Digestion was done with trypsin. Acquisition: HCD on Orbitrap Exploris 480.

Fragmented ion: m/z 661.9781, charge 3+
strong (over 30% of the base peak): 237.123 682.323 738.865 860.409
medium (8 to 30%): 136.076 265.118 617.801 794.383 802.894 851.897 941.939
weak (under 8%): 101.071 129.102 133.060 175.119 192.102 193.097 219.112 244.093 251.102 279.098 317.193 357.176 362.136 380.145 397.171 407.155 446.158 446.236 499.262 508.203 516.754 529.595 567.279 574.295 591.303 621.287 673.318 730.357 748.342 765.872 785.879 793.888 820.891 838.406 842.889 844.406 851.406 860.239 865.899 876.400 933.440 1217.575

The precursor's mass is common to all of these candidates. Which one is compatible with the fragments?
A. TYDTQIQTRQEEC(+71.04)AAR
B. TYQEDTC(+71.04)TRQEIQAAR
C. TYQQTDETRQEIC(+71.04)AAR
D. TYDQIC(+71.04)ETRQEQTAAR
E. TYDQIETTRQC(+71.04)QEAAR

E, TYDQIETTRQC(+71.04)QEAAR. Match counts for b and y ions: 7 for A, 5 for B, 5 for C, 11 for D and 18 for E.

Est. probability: 0.90
Identified fragments: [(101.071, "Imm-Q"), (136.076, "Imm-Y"), (175.119, "y1"), (237.123, "a2"), (244.093, "internal DQ"), (251.102, "internal YD-CO"), (265.118, "b2"), (279.098, "internal YD"), (317.193, "y3"), (357.176, "internal DQI"), (362.136, "b3-H2O"), (380.145, "b3"), (407.155, "internal YDQ"), (446.236, "y4"), (508.203, "b4"), (516.754, "y8++"), (567.279, "y9++"), (574.295, "y5"), (617.801, "y10++"), (621.287, "b5"), (673.318, "y11-H2O++"), (682.323, "y11++"), (730.357, "y12-NH3++"), (738.865, "y12++"), (748.342, "y6"), (793.888, "y13-H2O++"), (794.383, "y13-NH3++"), (802.894, "y13++"), (851.406, "y14-H2O++"), (851.897, "y14-NH3++"), (860.409, "y14++"), (876.400, "y7"), (941.939, "y15++"), (1217.575, "y10-NH3")]